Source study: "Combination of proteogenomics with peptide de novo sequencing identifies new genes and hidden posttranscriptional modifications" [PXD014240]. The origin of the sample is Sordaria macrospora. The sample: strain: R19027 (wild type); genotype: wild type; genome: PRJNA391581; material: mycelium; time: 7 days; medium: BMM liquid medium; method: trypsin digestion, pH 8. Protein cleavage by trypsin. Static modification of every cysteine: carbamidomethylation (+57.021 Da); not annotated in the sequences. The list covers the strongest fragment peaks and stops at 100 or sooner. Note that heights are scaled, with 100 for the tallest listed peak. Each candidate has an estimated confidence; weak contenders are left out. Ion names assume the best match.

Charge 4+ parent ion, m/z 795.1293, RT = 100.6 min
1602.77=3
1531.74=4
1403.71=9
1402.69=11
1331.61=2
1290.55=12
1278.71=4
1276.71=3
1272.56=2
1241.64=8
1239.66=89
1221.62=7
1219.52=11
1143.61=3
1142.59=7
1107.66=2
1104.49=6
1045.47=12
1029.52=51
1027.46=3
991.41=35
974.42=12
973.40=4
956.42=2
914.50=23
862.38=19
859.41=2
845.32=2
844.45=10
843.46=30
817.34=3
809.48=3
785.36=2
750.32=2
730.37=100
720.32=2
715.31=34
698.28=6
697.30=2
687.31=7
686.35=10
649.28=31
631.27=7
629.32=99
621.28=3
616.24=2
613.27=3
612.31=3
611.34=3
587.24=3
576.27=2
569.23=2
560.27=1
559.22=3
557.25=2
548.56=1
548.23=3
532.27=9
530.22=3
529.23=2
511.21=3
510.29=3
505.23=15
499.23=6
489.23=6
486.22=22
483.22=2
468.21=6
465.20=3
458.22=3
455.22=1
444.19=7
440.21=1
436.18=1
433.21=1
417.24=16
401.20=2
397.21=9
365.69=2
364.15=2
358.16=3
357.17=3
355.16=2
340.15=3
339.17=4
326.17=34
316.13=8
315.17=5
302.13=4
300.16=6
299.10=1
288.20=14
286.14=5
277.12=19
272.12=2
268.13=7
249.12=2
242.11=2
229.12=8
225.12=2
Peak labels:
| m/z | ion |
|---|---|
| 229.12 | ID internal |
| 249.12 | FE-CO internal |
| 268.13 | PST-H2O internal |
| 272.12 | DGV internal |
| 277.12 | FE internal |
| 286.14 | PST internal |
| 288.20 | y2 |
| 300.16 | IDA internal |
| 302.13 | TAE internal |
| 315.17 | y5(2+) |
| 316.13 | b2 |
| 326.17 | PLD internal |
| 340.15 | EID-H2O internal |
| 357.17 | y6-NH3(2+) |
| 358.16 | EID internal |
| 364.15 | AEY internal |
| 365.69 | y6(2+) |
| 397.21 | IDAP internal |
| 417.24 | y3 |
| 433.21 | GVFE internal |
| 444.19 | b3 |
| 455.22 | PDEL internal |
| 465.20 | TAEY internal |
| 486.22 | PSTAE internal |
| 489.23 | YPLD internal |
| 505.23 | FEID internal |
| 510.29 | PLDAI internal |
| 532.27 | y4 |
| 559.22 | b4 |
| 611.34 | PLDAIT internal |
| 612.31 | y5-NH3 |
| 616.24 | b5 |
| 629.32 | y5 |
| 649.28 | PSTAEY internal |
| 687.31 | a6 |
| 697.30 | b6-H2O |
| 698.28 | b6-NH3 |
| 715.31 | b6 |
| 730.37 | y6 |
| 843.46 | y7 |
| 862.38 | b7 |
| 914.50 | y8 |
| 973.40 | b8-H2O |
| 991.41 | b8 |
| 1029.52 | y9 |
| 1104.49 | b9 |
| 1219.52 | b10 |
| 1239.66 | y11 |
| 1272.56 | b11-H2O |
| 1290.55 | b11 |
| 1531.74 | y13 |
Leading candidate: WEQDGVFEIDAPSTAEYPLDAITPDELR
Posterior probability: 99%
Molecular formula: C142H209N33O50
Mass error: +1.7 ppm
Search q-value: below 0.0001
Taxon: Sordaria macrospora
Measured neutral mass: 3176.488 Da
Order taken from the database: W1-E2, P12-A15, E16-Y17, P18-L19, L27-R28